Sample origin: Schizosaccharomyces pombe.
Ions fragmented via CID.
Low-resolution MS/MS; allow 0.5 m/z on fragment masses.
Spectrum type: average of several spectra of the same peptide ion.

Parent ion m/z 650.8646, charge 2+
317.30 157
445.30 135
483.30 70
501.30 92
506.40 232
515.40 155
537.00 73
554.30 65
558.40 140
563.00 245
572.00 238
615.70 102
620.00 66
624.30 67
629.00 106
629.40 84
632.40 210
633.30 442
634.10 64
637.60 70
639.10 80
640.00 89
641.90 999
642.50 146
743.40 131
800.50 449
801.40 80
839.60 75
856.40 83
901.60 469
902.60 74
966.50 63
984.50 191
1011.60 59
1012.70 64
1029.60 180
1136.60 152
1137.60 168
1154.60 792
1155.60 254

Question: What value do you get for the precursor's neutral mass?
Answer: M = (m/z − 1.00728) × 2 = 1299.715 Da.

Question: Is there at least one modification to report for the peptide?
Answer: No, none to report.

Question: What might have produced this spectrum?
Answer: SAIQTGNALQGLK
Assignment confidence: confident

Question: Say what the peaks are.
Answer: precursor-H2O++ = 641.90, b12 = 1154.60, y9 = 901.60, y8 = 800.50, b12 isotope = 1155.60, y11-H2O++ = 563.00, y11++ = 572.00, y10-H2O++ = 506.40, b10 = 984.50, y10 = 1029.60, b12-NH3 = 1137.60, y3 = 317.30, y10++ = 515.40, b12-H2O = 1136.60, y5 = 558.40, y4 = 445.30, b8 or y7 = 743.40, b5 = 501.30, y6 = 629.40, b9 = 856.40, y8 isotope = 801.40, b9-NH3 = 839.60, y9 isotope = 902.60, b5-H2O = 483.30, y10-NH3 = 1012.70, b10-H2O = 966.50, y10-H2O = 1011.60